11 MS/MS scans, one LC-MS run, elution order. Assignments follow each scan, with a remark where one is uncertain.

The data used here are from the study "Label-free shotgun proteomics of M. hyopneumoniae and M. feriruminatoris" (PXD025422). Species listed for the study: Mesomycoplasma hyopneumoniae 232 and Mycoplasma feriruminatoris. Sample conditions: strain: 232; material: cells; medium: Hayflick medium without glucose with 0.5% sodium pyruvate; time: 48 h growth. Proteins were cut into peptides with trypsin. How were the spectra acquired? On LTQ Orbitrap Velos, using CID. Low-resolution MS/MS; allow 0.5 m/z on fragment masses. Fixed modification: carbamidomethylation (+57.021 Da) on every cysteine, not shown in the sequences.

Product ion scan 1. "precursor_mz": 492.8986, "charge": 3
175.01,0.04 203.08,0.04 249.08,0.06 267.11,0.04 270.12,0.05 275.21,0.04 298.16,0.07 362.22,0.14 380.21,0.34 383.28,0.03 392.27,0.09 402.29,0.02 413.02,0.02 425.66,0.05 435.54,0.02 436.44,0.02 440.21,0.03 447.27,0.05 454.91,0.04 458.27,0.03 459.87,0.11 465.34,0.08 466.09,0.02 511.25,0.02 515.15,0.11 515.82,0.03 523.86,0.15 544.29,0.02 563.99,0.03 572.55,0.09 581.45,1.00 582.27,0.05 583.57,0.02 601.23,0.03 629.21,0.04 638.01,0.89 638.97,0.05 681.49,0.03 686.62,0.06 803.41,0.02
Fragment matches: y2 +KK = 275.21, y7 = 803.41, y7²⁺ = 402.29, y8²⁺ +N[Deamidated] = 459.87, y9²⁺ +Q = 523.86, y10²⁺ +D = 581.45, y11²⁺ +L = 638.01, y12²⁺ +S = 681.49, b2 +DS = 203.08, b10²⁺ = 544.29, y10-H2O²⁺ = 572.55, b3-H2O = 298.16, a2 = 175.01, y9-H2O²⁺ or y9-NH3²⁺ = 515.15
Plausible peptides: {"DSLDQN[Deamidated]GQDLDKK": "95%"}
Chemical formula: C59H97N17O27
Protein: Membrane lipoprotein (mhp640, Q5ZZR7)
Taxon: Mesomycoplasma hyopneumoniae
Measured neutral mass: 1475.674 Da

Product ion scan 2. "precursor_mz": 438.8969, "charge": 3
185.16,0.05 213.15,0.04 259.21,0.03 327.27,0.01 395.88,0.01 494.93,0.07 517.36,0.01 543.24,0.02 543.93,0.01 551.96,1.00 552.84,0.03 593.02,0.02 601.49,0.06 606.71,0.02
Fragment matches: y4²⁺ = 259.21, y8²⁺ = 494.93, y9²⁺ +N = 551.96, y10²⁺ +V = 601.49, b2 +LV = 213.15, b3 +N = 327.27, a2 = 185.16
Plausible peptides: {"LVNINEN[Deamidated]DRAR": "65%", "LVNIN[Deamidated]ENDRAR": "25%"}
The fragments leave the site open.
Protein: PB1 domain-containing protein (mhp683, Q5ZZM4)
Taxon: Mesomycoplasma hyopneumoniae
Measured neutral mass: 1313.669 Da

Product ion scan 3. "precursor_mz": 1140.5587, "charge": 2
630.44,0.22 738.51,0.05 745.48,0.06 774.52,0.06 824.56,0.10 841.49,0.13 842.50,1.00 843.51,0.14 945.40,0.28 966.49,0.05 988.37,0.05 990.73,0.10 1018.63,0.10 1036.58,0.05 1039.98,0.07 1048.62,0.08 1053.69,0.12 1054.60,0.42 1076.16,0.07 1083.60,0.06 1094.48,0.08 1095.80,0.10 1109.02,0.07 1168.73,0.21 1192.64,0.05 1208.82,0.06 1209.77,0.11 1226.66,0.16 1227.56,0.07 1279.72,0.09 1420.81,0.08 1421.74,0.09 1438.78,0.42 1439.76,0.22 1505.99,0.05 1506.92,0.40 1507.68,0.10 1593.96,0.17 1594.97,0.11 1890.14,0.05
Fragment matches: y5 = 630.44, y6 +N[Deamidated] = 745.48, y7 +P = 842.50, y9 +PD = 1054.60, y10 +N = 1168.73, y13 +PIQ = 1506.92, y14 +S = 1593.96, y17 +PAQ = 1890.14, y17²⁺ = 945.40, b8 = 774.52, b12 = 1226.66, b14 +PD = 1438.78, y7-H2O = 824.56, y9-H2O = 1036.58, y11-NH3 = 1279.72, b10-H2O = 966.49, b11-H2O = 1094.48, b12-H2O = 1208.82, b12-NH3 = 1209.77, b14-H2O = 1420.81, b14-NH3 = 1421.74, b12 13C = 1227.56, b14 13C = 1439.76, y14 13C = 1594.97
Plausible peptides: {"TTTSPAQSPIQNPDPN[Deamidated]QIDVR": "85%"}
Chemical formula: C95H154N28O37
Protein: PB1 domain-containing protein (mhp683, Q5ZZM4)
Taxon: Mesomycoplasma hyopneumoniae
Measured neutral mass: 2279.103 Da

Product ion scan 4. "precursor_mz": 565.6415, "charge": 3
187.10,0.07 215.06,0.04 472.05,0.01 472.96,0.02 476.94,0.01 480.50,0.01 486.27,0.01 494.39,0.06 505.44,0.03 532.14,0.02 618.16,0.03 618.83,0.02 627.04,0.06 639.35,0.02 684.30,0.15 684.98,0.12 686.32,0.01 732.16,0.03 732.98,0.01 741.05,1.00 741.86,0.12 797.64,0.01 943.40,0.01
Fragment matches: y10²⁺ = 505.44, y12²⁺ +QN[Deamidated] = 627.04, y13²⁺ +D = 684.30, y14²⁺ +L = 741.05, y14³⁺ = 494.39, b2 +TL = 215.06, a2 = 187.10
Plausible peptides: {"TLLDQN[Deamidated]GGGHIQIISK": "85%"}
Chemical formula: C73H123N21O25
Protein: Pyruvate kinase (pyk, Q601E7)
Taxon: Mesomycoplasma hyopneumoniae
Measured neutral mass: 1693.903 Da

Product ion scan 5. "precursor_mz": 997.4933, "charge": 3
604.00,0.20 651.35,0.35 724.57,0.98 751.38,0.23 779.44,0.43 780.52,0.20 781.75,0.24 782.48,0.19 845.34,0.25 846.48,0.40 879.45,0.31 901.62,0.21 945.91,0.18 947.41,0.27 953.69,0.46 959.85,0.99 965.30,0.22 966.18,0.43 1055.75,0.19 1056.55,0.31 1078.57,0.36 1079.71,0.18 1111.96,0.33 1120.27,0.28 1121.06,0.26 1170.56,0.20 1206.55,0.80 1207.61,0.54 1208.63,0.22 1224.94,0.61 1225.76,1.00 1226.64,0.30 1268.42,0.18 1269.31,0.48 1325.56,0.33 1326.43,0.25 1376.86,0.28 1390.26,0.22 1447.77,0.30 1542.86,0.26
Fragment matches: y5 = 651.35, y6 +K = 779.44, y9 +SPD = 1078.57, y11 +GA = 1206.55, y11²⁺ = 604.00, y13 +GL = 1376.86, y14 +A = 1447.77, y14²⁺ = 724.57, y15²⁺ +N[Deamidated] = 781.75, y16²⁺ +E = 846.48, y20²⁺ = 1120.27, y22²⁺ +PI = 1224.94, y23²⁺ +S = 1268.42, y24²⁺ +N = 1325.56, y25²⁺ +E = 1390.26, y26³⁺ +P = 959.85, b7 = 751.38, b8 +Q = 879.45, b10 +YQ = 1170.56, y17-H2O²⁺ = 901.62, b18-H2O²⁺ = 947.41, y6 13C = 780.52, y9 13C = 1079.71, y11 13C = 1207.61
Plausible peptides: {"LPENSPIQYQQEN[Deamidated]AGLGASPDKPYMIK picked at isotope +1": "85%"}
Chemical formula: C132H205N33O44S
Protein: Uncharacterized protein (mhp493, Q600G2)
Taxon: Mesomycoplasma hyopneumoniae
Measured neutral mass: 2989.458 Da (M+1 peak)

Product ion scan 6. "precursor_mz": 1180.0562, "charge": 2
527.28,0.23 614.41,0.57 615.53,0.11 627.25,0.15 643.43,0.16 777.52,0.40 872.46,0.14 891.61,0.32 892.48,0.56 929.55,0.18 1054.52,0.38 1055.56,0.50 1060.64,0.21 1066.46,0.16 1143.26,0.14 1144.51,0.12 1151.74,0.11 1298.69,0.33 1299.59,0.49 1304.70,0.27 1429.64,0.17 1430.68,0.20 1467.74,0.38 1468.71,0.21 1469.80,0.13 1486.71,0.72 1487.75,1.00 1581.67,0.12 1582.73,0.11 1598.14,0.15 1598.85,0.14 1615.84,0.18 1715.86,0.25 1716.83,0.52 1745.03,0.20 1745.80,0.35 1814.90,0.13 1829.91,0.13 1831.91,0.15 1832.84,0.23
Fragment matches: y5 = 527.28, y6 +S = 614.41, y7 +Y = 777.52, y8 +N[Deamidated] = 892.48, y9 +Y = 1055.56, y11 +DE = 1299.59, y12 +M = 1430.68, y13 +G = 1487.75, y14 +Q = 1615.84, y15 +T = 1716.83, y16 +I = 1829.91, b6 = 643.43, b8 +TQ = 872.46, b9 +G = 929.55, b10 +M = 1060.64, b12 +DE = 1304.70, b13 +Y = 1467.74, b15 +N[Deamidated]Y = 1745.80, b16 +S = 1832.84, b16-H2O = 1814.90, y6 13C = 615.53, b13 13C = 1468.71
Plausible peptides: {"MVVAEITQGMDEYN[Deamidated]YSGPVVR": "95%"}
Chemical formula: C102H159N25O35S2
Protein: Phosphotriesterase-related protein (mhp389, Q600R5)
Taxon: Mesomycoplasma hyopneumoniae
Measured neutral mass: 2358.098 Da

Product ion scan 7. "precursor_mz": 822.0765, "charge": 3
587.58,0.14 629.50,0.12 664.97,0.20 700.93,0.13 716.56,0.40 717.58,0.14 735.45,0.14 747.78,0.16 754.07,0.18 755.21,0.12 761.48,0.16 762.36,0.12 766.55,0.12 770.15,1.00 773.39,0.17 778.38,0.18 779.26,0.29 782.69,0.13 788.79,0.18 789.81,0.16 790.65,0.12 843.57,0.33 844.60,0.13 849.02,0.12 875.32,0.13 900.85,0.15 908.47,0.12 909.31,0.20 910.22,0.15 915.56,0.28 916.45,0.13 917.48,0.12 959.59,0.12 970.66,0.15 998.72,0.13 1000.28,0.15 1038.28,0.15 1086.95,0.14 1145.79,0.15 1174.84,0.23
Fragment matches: y5 = 629.50, y6 +S = 716.56, y11²⁺ = 664.97, y13²⁺ +PI = 770.15, y14²⁺ +F = 843.57, b7 = 779.26, b13²⁺ = 754.07, b15²⁺ +EI = 875.32, b20²⁺ = 1145.79, b8-H2O = 908.47, y6 13C = 717.58
Plausible peptides: {"GNNYNTN[Deamidated]FPIQNQEISLEVLR": "35%", "GN[Deamidated]NYNTNFPIQNQEISLEVLR": "15%", "GNN[Deamidated]YNTNFPIQNQEISLEVLR": "15%", "GNNYN[Deamidated]TNFPIQNQEISLEVLR": "15%"}
The fragments leave the site open.
Protein: Asparagine--tRNA ligase (asnS, Q600N9)
Taxon: Mesomycoplasma hyopneumoniae
Measured neutral mass: 2463.208 Da

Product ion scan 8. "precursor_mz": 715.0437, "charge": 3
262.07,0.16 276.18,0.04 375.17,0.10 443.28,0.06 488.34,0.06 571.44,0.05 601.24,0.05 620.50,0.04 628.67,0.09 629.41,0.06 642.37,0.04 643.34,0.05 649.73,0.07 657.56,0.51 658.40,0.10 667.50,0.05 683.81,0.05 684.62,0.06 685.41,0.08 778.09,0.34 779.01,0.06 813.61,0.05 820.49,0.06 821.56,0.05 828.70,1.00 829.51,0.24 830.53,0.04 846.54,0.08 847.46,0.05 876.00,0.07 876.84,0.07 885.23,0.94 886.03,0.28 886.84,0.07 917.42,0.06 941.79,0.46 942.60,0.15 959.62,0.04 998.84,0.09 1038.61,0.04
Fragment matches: y2 +EK = 276.18, y5 +HNN[Deamidated] = 642.37, y7 +GF = 846.54, y8 +I = 959.62, y12²⁺ = 657.56, y14²⁺ +LQ = 778.09, y15²⁺ +T = 828.70, y16²⁺ +L = 885.23, y17²⁺ +I = 941.79, b2 +FN = 262.07, b3 +I = 375.17, b4 +L = 488.34, b6-NH3 = 685.41, y18²⁺ or b18²⁺ = 998.84, y7 13C = 847.46
Plausible peptides: {"FNILTLQGPSLIGFHNN[Deamidated]EK": "60%", "FNILTLQGPSLIGFHN[Deamidated]NEK": "35%"}
The fragments leave the site open.
Protein: Lipoprotein (mhp377, Q600S7)
Taxon: Mesomycoplasma hyopneumoniae
Measured neutral mass: 2142.109 Da

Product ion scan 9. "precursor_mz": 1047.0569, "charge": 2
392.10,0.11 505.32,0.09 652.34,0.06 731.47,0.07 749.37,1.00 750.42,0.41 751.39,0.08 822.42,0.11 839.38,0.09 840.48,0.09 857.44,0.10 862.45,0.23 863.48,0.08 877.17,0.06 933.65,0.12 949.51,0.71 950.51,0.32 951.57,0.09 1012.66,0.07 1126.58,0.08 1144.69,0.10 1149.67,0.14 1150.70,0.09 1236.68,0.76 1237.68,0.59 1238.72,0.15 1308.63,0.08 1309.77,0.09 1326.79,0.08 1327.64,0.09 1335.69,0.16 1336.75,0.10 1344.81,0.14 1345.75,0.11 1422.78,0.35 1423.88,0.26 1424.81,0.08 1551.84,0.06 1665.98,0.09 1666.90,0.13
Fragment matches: y4 = 392.10, y5 +L = 505.32, y6 +F = 652.34, y7 +P = 749.37, y8 +L = 862.45, y9 +S = 949.51, y11 +TV = 1149.67, y12 +S = 1236.68, y13 +V = 1335.69, y14 +S = 1422.78, y15 +Q[Deamidated] = 1551.84, y16 +N = 1665.98, y17²⁺ +S = 877.17, y18²⁺ +L = 933.65, b8 = 857.44, b11 +STV = 1144.69, b13 +SL = 1344.81, y7-H2O = 731.47, b8-H2O = 839.38, b11-H2O = 1126.58, b13-H2O = 1326.79, b13-NH3 = 1327.64, y7 13C = 750.42, y8 13C = 863.48, y9 13C = 950.51, y11 13C = 1150.70, y12 13C = 1237.68, y13 13C = 1336.75, b13 13C = 1345.75, y14 13C = 1423.88
Plausible peptides: {"INLSNQ[Deamidated]SVSTVSLPFLGMGK": "55%", "INLSN[Deamidated]QSVSTVSLPFLGMGK": "40%"}
The fragments leave the site open.
Protein: Chaperone protein DnaK (dnaK, Q49539)
Taxon: Mesomycoplasma hyopneumoniae
Measured neutral mass: 2092.099 Da

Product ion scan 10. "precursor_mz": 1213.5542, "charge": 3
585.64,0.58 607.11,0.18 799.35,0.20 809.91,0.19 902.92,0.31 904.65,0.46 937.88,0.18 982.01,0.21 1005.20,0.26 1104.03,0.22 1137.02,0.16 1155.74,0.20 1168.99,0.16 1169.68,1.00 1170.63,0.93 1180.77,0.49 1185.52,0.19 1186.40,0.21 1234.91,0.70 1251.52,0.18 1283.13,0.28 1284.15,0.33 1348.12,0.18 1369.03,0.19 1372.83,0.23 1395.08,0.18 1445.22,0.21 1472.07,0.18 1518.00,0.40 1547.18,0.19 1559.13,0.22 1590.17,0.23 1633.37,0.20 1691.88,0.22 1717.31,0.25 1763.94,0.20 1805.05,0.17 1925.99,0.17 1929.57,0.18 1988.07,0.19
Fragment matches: y9 = 904.65, y12 +PPA = 1169.68, y12²⁺ = 585.64, b11 = 1186.40, b17²⁺ = 937.88, b18 +L = 1988.07, b22²⁺ = 1234.91, b23²⁺ +P = 1283.13, y22²⁺ or b21²⁺ = 1168.99, y12 13C = 1170.63
Plausible peptides: {"NQGNQEASEIDNEFVQALEYGMPPAGGCGIGIDR picked at isotope +2": "40%", "NQGNQEASEIDN[Deamidated]EFVQALEYGMPPAGGCGIGIDR picked at isotope +1": "10%"}
Deamidation and a 13C precursor both add about 1 Da.
Measured neutral mass: 3637.641 Da (M+2 peak)

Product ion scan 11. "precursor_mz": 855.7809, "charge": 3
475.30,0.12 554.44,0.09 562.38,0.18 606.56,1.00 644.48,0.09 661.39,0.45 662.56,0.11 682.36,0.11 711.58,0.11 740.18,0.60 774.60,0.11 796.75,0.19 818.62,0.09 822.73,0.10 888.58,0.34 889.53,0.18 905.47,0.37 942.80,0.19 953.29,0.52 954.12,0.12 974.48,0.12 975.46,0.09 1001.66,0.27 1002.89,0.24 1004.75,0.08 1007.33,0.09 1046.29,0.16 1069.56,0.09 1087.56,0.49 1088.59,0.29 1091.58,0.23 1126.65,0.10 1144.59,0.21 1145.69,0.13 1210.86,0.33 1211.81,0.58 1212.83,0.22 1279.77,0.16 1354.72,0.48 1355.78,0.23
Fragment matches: y4 = 475.30, y5 +S = 562.38, y6 +V = 661.39, y7 +I = 774.60, y8 +N = 888.58, y9 +I = 1001.66, y11 +PI = 1211.81, y11²⁺ = 606.56, y13²⁺ +PI = 711.58, y14²⁺ +G = 740.18, y15²⁺ +L = 796.75, y17²⁺ +YE = 942.80, b4 = 554.44, b6 +GA = 682.36, b8 +YE = 974.48, b9 +L = 1087.56, b10 +G = 1144.59, b12 +PI = 1354.72, b17²⁺ = 953.29, b19²⁺ +VS = 1046.29, y6-NH3 = 644.48, b9-H2O = 1069.56, b10-H2O = 1126.65, y6 13C = 662.56, y8 13C = 889.53, b9 13C = 1088.59, b10 13C = 1145.69, y11 13C = 1212.83, b12 13C = 1355.78
Plausible peptides: {"FYQN[Deamidated]GAYELGPIPIINIVSEAQK": "85%", "FYQ[Deamidated]NGAYELGPIPIINIVSEAQK": "5%"}
The fragments leave the site open.
Chemical formula: C119H181N27O36
Protein: Ribonucleoside-diphosphate reductase (nrdE, Q601P3)
Taxon: Mesomycoplasma hyopneumoniae
Measured neutral mass: 2564.321 Da